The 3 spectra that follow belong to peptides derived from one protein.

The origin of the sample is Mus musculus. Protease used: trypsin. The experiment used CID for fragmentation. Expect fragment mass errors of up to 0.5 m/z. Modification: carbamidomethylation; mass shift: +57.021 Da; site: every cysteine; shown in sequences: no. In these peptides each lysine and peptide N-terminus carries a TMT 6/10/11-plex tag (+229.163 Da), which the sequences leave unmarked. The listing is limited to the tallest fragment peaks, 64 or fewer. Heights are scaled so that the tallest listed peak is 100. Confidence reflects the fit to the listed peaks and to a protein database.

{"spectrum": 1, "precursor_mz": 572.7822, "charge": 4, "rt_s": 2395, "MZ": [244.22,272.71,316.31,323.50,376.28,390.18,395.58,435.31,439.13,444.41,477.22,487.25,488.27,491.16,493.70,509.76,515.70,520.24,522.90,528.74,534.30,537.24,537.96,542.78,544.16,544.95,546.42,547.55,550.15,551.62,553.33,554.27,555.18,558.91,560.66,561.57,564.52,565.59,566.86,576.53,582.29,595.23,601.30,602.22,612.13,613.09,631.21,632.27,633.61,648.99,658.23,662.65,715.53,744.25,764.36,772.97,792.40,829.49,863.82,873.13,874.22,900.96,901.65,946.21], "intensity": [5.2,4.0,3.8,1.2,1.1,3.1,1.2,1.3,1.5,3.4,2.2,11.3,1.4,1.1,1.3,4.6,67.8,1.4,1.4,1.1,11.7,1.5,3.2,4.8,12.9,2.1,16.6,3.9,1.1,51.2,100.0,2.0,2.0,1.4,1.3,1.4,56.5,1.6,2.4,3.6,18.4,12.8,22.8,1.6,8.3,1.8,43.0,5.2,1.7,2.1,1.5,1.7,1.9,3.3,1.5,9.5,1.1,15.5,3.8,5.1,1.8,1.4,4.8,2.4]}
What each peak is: y4 (390.18); y5^2 (244.22); y6 (544.16); y6^2 (272.71); y7 (631.21); y7^2 (316.31); y8 (744.25); y11^2 (551.62); b5^2 (444.41); b11^2 (772.97); b11^3 (515.70); b12^2 (829.49); b12^3 (553.33); b13^2 (873.13); b13^3 (582.29); b14^2 (901.65); b14^3 (601.30); y11-H2O^2 (542.78); b13-H2O^2 (863.82); y5 or y10^2 (487.25); y7 isotope (632.27)
Possible peptides:
1. DRDRDGELENDISGPSAGR	high, 99%

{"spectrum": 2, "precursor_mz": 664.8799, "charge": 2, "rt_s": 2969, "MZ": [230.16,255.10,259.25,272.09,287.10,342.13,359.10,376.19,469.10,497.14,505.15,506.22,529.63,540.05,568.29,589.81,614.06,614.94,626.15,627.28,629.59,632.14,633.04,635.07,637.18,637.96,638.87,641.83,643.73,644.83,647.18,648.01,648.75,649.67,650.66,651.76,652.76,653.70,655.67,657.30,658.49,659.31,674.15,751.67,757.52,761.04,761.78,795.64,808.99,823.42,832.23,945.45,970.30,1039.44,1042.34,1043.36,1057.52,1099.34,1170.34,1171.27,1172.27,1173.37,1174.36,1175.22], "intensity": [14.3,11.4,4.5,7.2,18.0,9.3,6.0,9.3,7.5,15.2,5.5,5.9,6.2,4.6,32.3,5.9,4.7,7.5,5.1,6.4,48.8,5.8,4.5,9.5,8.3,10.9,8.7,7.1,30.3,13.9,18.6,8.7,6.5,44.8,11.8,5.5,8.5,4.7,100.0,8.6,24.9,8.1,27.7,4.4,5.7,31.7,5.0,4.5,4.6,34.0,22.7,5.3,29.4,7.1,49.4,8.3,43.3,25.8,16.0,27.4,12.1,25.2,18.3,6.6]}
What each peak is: y2 (272.09); y3 (359.10); y4 (506.22); y6 (674.15); y7 (761.04); y8 (832.23); y9 (945.45); y10 (1042.34); b1 (287.10); b3 (497.14); b4 (568.29); b7 (823.42); b8 (970.30); b9 (1057.52); y2-NH3 (255.10); y3-NH3 (342.13); b5-H2O (637.18); b9-H2O (1039.44); a3 (469.10); a4 (540.05); a5 (627.28); prec-H2O^2 (655.67); y10 isotope (1043.36)
Possible peptides:
1. GPLASPAFSPR	high, 99%

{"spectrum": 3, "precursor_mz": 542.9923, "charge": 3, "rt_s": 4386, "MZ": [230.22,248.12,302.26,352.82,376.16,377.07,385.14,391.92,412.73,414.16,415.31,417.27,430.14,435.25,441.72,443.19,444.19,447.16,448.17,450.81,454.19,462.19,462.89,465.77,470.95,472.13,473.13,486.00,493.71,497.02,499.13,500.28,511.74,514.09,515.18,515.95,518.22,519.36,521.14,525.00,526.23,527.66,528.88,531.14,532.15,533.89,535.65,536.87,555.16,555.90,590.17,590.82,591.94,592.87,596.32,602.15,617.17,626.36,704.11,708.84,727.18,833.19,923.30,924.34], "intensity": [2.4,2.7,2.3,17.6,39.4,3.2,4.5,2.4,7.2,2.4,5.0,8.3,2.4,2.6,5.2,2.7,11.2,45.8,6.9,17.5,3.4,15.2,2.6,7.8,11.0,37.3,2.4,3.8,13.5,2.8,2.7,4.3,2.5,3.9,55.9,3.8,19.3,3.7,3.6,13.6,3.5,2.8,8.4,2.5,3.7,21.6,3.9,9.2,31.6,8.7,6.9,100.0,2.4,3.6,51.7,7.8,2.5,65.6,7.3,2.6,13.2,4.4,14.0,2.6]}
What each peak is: y1 (376.16); y2 (447.16); y3 (518.22); y4^2 (352.82); y6^2 (450.81); b5 (727.18); b7 (923.30); b7^2 (462.19); b9^2 (590.82); b10^2 (626.36); b3 or b8^2 (555.16); y1 isotope (377.07); y2 isotope (448.17); y3 isotope (519.36); b7 isotope (924.34)
Possible peptides:
1. LDPTAPVWAAK	high, 99%

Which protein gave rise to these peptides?
SH3 and multiple ankyrin repeat domains protein 3 (Shank3, Q4ACU6).